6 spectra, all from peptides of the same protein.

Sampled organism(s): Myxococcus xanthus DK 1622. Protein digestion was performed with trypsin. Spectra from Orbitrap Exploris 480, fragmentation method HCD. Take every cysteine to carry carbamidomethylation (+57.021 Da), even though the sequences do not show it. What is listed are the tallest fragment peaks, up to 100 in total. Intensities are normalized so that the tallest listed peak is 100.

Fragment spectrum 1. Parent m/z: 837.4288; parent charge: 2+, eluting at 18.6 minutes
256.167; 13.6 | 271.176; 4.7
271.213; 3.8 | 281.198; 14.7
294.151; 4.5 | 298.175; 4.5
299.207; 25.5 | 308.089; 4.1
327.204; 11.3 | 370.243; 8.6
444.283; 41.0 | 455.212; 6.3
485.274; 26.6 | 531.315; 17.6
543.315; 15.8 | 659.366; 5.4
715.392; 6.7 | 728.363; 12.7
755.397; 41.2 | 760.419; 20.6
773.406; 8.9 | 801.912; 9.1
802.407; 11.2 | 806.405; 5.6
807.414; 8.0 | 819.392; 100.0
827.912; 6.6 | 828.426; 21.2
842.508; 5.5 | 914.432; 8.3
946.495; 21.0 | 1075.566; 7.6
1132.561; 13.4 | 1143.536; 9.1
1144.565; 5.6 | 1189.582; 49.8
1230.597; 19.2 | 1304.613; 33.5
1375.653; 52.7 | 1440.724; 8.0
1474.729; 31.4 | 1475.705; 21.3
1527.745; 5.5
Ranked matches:
1) AKVADGGEWTQSPLSK	0.99
Peak annotations: 271.213: a3, 281.198: b3-H2O, 298.175: int SPL, 299.207: b3, 370.243: b4, 444.283: y4, 485.274: b5, 531.315: y5, 659.366: y6, 728.363: b8, 760.419: y7, 801.912: y15²⁺, 802.407: y15²⁺ 13C, 828.426: parent-H2O²⁺, 914.432: b9, 946.495: y8, 1132.561: y10, 1143.536: b11, 1189.582: y11, 1230.597: b12, 1304.613: y12, 1375.653: y13, 1440.724: b14, 1474.729: y14, 1527.745: b15

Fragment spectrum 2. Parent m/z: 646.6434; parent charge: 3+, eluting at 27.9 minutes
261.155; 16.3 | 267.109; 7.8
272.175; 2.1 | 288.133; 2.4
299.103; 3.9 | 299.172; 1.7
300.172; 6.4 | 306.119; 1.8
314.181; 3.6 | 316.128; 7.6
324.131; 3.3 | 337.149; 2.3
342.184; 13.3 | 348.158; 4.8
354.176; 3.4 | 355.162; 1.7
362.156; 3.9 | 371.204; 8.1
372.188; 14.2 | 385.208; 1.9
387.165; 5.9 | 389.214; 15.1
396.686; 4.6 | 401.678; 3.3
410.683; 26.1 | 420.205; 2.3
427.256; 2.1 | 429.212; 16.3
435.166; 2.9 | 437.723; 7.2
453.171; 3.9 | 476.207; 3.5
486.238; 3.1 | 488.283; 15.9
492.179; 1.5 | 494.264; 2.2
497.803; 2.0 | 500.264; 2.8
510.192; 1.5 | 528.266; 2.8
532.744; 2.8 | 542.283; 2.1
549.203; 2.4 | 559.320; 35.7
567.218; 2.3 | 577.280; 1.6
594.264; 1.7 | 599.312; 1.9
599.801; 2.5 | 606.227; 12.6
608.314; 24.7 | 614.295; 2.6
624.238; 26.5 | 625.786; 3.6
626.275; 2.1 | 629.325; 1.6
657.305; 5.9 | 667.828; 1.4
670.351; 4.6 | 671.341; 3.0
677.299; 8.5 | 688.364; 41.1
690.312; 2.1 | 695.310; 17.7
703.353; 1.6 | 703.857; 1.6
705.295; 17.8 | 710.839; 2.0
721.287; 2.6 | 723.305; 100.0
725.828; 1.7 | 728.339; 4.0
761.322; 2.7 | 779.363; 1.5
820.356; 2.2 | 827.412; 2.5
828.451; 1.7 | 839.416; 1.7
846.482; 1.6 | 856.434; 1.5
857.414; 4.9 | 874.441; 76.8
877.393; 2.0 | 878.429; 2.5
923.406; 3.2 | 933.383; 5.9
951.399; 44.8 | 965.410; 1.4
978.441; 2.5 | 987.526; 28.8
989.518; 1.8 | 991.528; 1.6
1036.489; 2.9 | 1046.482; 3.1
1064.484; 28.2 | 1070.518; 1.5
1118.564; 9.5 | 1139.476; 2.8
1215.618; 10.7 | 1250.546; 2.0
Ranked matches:
1) EHGEGGGVPMIWEAVQNK	0.99
Peak annotations: 261.155: y2, 267.109: b2, 272.175: int IW-CO, 288.133: int WE-CO, 299.172: int AVQ, 300.172: int IW, 306.119: b3-H2O, 316.128: int WE, 324.131: b3, 342.184: int PMI, 362.156: b8²⁺, 371.204: y3-H2O, 372.188: y3-NH3, 387.165: int WEA, 389.214: y3, 401.678: b9-H2O²⁺, 410.683: b9²⁺, 429.212: y7-NH3²⁺, 435.166: b4-H2O, 437.723: y7²⁺, 453.171: b4, 476.207: b10²⁺, 486.238: int WEAV, 488.283: y4, 492.179: b5-H2O, 494.264: y8²⁺, 510.192: b5, 528.266: int PMIW, 532.744: b11²⁺, 549.203: b6-H2O, 559.320: y5, 567.218: b6, 599.312: y10-H2O²⁺, 599.801: y10-NH3²⁺, 606.227: b7-H2O, 608.314: y10²⁺, 624.238: b7, 625.786: b12²⁺, 657.305: int PMIWE, 670.351: y6-H2O, 671.341: y6-NH3, 688.364: y6, 690.312: b13²⁺, 695.310: a8, 705.295: b8-H2O, 723.305: b8, 725.828: b14²⁺, 728.339: int PMIWEA, 820.356: b9, 827.412: y16-H2O²⁺, 856.434: y7-H2O, 857.414: y7-NH3, 874.441: y7, 923.406: a10, 933.383: b10-H2O, 951.399: b10, 987.526: y8, 1036.489: a11, 1046.482: b11-H2O, 1064.484: b11, 1118.564: y9, 1215.618: y10

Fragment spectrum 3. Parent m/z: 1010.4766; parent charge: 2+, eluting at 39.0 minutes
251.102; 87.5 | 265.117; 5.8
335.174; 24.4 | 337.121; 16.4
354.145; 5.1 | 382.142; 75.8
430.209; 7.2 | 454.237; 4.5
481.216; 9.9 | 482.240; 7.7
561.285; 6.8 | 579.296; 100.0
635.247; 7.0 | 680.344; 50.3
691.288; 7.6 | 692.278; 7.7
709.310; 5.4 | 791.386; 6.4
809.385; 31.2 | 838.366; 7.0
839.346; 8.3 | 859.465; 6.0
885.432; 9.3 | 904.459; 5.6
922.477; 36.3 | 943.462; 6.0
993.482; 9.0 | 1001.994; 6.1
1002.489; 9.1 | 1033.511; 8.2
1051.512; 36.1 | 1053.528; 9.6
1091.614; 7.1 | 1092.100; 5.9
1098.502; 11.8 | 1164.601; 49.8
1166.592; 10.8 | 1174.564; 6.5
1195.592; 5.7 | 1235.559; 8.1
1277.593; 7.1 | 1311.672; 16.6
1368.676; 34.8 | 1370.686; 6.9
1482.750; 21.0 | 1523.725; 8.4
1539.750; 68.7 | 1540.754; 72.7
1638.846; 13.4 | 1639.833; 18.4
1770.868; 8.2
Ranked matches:
1) SYMVGNGFLELETPFMGK	0.99
Peak annotations: 251.102: b2, 335.174: y3, 354.145: a3, 382.142: b3, 481.216: b4, 482.240: y4, 579.296: y5, 635.247: b6-NH3, 680.344: y6, 691.288: b7-H2O, 692.278: b7-NH3, 709.310: b7, 791.386: y7-H2O, 809.385: y7, 838.366: b8-H2O, 839.346: b8-NH3, 885.432: y16²⁺, 904.459: y8-H2O, 922.477: y8, 1033.511: y9-H2O, 1051.512: y9, 1098.502: b10, 1164.601: y10, 1311.672: y11, 1368.676: y12, 1482.750: y13, 1539.750: y14, 1540.754: y14 13C, 1638.846: y15

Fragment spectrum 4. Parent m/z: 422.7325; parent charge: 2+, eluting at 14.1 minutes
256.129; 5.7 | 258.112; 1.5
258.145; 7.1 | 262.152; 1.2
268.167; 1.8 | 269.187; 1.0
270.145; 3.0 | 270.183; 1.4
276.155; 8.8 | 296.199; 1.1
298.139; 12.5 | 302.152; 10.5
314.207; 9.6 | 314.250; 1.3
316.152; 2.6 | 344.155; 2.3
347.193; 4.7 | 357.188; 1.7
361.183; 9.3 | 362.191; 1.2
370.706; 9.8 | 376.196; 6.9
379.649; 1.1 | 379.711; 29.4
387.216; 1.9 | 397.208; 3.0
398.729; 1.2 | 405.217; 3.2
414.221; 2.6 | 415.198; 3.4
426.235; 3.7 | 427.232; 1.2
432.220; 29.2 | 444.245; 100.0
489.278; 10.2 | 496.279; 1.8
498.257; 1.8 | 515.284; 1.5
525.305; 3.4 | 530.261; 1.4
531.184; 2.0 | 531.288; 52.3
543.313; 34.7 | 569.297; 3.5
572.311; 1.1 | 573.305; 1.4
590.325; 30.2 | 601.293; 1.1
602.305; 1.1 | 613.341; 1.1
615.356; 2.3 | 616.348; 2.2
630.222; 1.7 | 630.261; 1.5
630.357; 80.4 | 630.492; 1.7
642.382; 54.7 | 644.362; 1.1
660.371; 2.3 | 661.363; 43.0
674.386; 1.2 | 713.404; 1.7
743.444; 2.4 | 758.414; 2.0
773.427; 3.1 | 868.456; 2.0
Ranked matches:
1) AMVVPAEK	0.99
Peak annotations: 258.145: y2-H2O, 268.167: int VPA, 276.155: y2, 296.199: int VVP, 298.139: int PAE, 302.152: b3, 347.193: y3, 387.216: y7²⁺, 397.208: int VPAE, 414.221: parent-NH3²⁺, 426.235: y4-H2O, 444.245: y4, 525.305: y5-H2O, 543.313: y5, 642.382: y6, 773.427: y7
Probably mixed in: TLVVAGER (2+, m/z 422.75): 314.207: b3, 361.183: y3, 432.220: y4, 531.288: y5, 630.357: y6, 743.444: y7

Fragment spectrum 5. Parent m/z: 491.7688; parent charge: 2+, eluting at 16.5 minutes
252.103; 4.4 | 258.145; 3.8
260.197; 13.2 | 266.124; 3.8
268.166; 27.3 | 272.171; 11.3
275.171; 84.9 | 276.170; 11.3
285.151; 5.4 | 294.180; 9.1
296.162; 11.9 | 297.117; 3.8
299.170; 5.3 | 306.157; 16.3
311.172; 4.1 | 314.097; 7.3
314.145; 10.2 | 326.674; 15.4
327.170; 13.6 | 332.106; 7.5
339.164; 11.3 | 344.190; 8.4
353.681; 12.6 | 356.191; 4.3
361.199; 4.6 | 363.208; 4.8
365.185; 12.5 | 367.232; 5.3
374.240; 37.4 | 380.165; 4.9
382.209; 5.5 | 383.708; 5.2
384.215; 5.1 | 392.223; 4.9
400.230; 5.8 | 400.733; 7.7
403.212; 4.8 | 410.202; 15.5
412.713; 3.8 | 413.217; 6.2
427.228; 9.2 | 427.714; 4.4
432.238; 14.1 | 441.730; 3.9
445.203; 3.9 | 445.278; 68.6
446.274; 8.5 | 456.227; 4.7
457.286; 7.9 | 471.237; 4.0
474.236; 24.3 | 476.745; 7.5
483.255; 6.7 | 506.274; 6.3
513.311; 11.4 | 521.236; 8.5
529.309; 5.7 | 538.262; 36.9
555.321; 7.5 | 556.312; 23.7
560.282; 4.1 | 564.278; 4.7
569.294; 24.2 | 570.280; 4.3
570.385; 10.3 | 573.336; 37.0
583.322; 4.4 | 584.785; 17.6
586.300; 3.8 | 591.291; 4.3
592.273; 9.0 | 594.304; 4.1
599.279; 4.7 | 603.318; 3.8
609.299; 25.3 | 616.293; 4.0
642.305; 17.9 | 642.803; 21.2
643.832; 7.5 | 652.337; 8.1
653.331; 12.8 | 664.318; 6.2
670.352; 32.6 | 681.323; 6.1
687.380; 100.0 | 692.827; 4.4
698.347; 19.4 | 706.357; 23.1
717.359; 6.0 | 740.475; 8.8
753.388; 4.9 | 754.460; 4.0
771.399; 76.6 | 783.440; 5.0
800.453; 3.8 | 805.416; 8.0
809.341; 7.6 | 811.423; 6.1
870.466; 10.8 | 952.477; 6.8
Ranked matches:
1) [Gln->pyro-Glu]-QAINQAVGAK	0.99
Peak annotations: 258.145: y3-NH3, 268.166: a3, 275.171: y3, 296.162: b3, 299.170: int AIN, 314.145: int NQA, 344.190: y7²⁺, 356.191: int INQ, 374.240: y4, 382.209: a4, 392.223: y8-NH3²⁺, 400.733: y8²⁺, 410.202: b4, 413.217: int NQAV, 427.228: int AINQ, 445.278: y5, 483.255: parent-NH3²⁺, 521.236: b5-NH3, 538.262: b5, 556.312: y6-NH3, 573.336: y6, 591.291: b6-H2O, 592.273: b6-NH3, 609.299: b6, 670.352: y7-NH3, 687.380: y7, 783.440: y8-NH3, 800.453: y8

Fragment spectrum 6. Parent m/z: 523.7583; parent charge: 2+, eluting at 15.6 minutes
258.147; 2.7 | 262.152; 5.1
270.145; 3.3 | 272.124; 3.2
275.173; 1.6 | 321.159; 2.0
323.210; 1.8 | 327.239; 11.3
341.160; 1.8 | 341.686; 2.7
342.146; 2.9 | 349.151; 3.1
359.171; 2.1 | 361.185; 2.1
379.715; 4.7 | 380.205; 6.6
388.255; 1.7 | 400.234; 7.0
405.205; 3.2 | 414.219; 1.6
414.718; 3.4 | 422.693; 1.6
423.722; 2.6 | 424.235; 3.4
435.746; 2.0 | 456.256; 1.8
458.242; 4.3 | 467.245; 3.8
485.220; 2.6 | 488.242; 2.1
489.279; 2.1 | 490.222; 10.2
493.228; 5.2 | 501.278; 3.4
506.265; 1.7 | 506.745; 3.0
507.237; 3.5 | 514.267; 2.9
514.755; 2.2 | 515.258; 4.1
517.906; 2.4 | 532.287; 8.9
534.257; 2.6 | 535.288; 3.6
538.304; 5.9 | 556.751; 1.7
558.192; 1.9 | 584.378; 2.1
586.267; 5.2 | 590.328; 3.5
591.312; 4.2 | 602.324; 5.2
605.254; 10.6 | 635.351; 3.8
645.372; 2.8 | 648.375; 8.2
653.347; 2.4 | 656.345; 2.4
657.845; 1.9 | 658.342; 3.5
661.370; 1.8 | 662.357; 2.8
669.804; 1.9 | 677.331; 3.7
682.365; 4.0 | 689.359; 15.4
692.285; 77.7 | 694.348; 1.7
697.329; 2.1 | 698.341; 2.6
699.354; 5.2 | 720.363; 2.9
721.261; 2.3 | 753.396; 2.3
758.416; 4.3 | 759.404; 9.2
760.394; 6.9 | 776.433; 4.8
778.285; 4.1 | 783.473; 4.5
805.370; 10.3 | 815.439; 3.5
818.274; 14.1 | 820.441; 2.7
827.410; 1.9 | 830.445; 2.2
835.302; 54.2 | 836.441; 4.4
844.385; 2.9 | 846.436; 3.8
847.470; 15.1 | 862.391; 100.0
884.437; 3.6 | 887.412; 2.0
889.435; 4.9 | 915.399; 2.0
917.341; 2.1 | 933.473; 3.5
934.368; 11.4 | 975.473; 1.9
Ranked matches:
1) ALGISDEDAR	0.99
Peak annotations: 258.147: int GIS, 361.185: y3, 422.693: y8-H2O²⁺, 488.242: y9²⁺, 490.222: y4, 514.755: parent-H2O²⁺, 605.254: y5, 692.285: y6, 805.370: y7, 844.385: y8-H2O, 862.391: y8, 975.473: y9
Probably mixed in: AEAQLM[Oxidation]LQK (2+, m/z 524.28): 272.124: b3, 275.173: y2, 388.255: y3, 535.288: y4, 648.375: y5, 776.433: y6, 847.470: y7

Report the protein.
Aspartate--tRNA(Asp/Asn) ligase (aspS, Q1D3C3).

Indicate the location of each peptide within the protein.
SYMVGNGFLELETPFMGK (160-177), EHGEGGGVPMIWEAVQNK (312-329), AMVVPAEK (334-341), AKVADGGEWTQSPLSK (366-381), QAINQAVGAK (389-398), ALGISDEDAR (518-527).

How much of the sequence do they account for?
In residues: 80 of 606, or 13%.